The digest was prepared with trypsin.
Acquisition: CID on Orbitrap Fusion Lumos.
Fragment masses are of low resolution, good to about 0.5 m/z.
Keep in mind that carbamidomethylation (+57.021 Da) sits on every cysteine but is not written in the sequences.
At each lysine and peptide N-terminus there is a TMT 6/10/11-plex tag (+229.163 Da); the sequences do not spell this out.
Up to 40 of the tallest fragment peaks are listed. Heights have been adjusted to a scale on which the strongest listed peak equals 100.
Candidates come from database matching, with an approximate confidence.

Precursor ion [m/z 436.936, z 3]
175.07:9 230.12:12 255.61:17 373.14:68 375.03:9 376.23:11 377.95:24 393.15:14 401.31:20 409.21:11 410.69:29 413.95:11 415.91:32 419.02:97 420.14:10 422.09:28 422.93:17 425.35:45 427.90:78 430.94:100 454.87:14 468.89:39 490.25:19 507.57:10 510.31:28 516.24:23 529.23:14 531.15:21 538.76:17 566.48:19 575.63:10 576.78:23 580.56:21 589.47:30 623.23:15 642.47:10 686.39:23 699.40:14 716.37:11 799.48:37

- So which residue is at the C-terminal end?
  Arginine, written R.

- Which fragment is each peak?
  {"y1": 175.07, "y4(2+)": 255.61, "y3": 373.14, "y7-H2O(2+)": 401.31, "y7(2+)": 410.69, "precursor-H2O(3+)": 430.94, "b6(2+)": 468.89, "b2": 490.25, "y4": 510.31, "y5": 623.23, "b4": 686.39, "b5": 799.48}

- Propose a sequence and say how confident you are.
  LFPVLHPTR (98%)

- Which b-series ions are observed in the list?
  b2, b4, b5 and b6.